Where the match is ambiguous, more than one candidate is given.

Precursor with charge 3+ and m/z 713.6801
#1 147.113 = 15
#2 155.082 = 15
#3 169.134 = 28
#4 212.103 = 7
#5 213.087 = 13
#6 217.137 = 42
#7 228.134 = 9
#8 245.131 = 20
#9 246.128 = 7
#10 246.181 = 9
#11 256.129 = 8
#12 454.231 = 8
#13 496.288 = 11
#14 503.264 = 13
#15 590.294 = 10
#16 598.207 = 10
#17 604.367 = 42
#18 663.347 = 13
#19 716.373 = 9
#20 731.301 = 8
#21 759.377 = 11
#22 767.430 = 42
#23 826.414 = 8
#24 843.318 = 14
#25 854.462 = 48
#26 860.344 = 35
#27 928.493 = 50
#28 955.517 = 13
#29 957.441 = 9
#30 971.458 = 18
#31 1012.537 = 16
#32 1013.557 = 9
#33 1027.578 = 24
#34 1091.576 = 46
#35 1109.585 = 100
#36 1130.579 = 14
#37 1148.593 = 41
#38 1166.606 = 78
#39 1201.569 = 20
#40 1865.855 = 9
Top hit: IMEDAGNELGPGTSYGSTLVK (99%)
Theoretical neutral mass: 2138.0201 Da; Error: -0.8 ppm; Bond coverage: 12 of 20; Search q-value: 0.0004; Protein match: Endophilin-B1 (NEMVEDRAFT_v1g169360, A7SDK8); Position in protein: 100-120; Species: Nematostella vectensis; Observed mass: 2138.018 Da
Fragment ions:
* 147.113 = y1
* 246.181 = y2
* 604.367 = y6
* 767.430 = y7
* 854.462 = y8
* 955.517 = y9
* 1012.537 = y10
* 1109.585 = y11
* 1166.606 = y12
* 245.131 = b2
* 731.301 = b7
* 860.344 = b8
* 1091.576 = y11-H2O
* 1148.593 = y12-H2O
* 843.318 = b8-NH3
* 217.137 = a2
* 155.082 = internal GP
* 212.103 = internal GPG
* 256.129 = internal PGT

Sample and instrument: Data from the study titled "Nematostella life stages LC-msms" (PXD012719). The sample originates from Nematostella vectensis. Proteins were digested with trypsin. Note that the instrument was Q Exactive. Processing: isotope clusters collapsed and converted to charge 1; other peaks left as measured.